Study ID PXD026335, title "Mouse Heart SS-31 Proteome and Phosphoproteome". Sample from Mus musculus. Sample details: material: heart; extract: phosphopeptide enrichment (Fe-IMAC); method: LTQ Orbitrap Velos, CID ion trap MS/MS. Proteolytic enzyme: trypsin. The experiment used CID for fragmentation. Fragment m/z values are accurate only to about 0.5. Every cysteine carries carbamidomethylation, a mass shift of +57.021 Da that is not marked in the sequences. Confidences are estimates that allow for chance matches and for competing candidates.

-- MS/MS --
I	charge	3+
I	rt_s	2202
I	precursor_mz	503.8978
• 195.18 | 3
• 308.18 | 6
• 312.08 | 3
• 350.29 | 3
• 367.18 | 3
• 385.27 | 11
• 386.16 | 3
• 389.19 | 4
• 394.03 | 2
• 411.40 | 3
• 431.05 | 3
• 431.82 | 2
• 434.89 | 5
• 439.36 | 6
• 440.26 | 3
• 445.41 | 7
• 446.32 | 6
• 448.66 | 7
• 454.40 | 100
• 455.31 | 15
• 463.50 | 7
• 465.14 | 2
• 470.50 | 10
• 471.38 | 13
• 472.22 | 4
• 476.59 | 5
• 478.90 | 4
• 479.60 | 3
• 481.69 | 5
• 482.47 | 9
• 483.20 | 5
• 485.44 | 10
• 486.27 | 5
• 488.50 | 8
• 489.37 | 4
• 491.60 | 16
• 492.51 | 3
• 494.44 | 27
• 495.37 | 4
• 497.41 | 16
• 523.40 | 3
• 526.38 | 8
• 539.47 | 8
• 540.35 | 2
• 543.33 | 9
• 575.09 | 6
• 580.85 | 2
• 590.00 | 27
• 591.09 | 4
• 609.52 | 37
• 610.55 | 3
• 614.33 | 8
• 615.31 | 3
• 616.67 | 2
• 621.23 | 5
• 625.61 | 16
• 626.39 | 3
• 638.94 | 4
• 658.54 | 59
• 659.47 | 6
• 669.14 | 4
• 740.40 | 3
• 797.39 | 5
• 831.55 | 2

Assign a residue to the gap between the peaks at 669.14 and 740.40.
The residue matching the gap of 71.26 is alanine (A), residue mass 71.04.

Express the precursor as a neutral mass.
The calculation (m/z − 1.00728) × 3 returns 1508.672 Da.

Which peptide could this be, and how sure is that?
GHPS[Phospho]PLAGVAACHR
ID confidence: 0.99
Close rivals: none

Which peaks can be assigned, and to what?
[(454.40, "y3-18"), (658.54, "y12^2+"), (609.52, "y12-98^2+ or y11^2+"), (455.31, "y3-18 iso1"), (543.33, "y4"), (614.33, "y5"), (797.39, "b8"), (669.14, "b6"), (312.08, "y2"), (195.18, "b2"), (740.40, "b7"), (615.31, "y5 iso1"), (350.29, "b8-98^2+")]

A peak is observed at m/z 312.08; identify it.
Identity of m/z 312.08: y2 - the last 2 residues (HR), charge 1+.

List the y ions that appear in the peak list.
y2, y4, y5 and y12.

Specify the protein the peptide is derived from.
Anion exchange protein (Slc4a3, Q9ERP4), residues 62 to 75.